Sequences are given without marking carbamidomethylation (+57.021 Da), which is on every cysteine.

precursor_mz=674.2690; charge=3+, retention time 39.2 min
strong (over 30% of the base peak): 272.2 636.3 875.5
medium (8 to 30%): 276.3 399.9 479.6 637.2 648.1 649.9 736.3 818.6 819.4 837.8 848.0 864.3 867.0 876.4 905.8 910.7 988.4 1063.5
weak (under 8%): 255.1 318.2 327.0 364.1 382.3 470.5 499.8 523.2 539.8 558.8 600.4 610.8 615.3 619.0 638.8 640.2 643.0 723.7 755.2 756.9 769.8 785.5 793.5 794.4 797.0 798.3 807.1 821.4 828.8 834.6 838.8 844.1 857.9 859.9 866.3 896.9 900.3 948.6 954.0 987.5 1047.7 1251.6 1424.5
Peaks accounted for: {"272.2": "y(2) +PR", "318.2": "y(5)^2 +TM[+15.9949]D", "798.3": "y(6) +Y", "399.9": "y(6)^2", "649.9": "y(10)^2", "848.0": "y(14)^2", "905.8": "y(15)^2 +D", "954.0": "y(16)^2 +P", "636.3": "y(16)^3", "327.0": "b(3) +NPD", "1063.5": "b(10)", "875.5": "b(15)^2", "255.1": "y(2)-NH3", "479.6": "y(7)^2 or y(11)^3"}
Call: NPDGDSHGPWCYTM[+15.9949]DPR
Assignment confidence: very high, 99%
Modified residues: oxidation on M14
Mass error: +0.6 ppm
Cleavages seen: 8 of 16
Protein match: Hepatocyte growth factor-like protein (MST1, P26927)
Taxon: Homo sapiens
Measured neutral mass: 2019.785 Da

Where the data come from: Sample from Homo sapiens. Recorded for this sample: material: blood plasma, immunodepleted of 14 abundant proteins. Enzyme used for proteolysis: trypsin. The spectra come from LTQ Orbitrap Elite, and fragmentation was by CID. Low-resolution MS/MS; allow 0.5 m/z on fragment masses.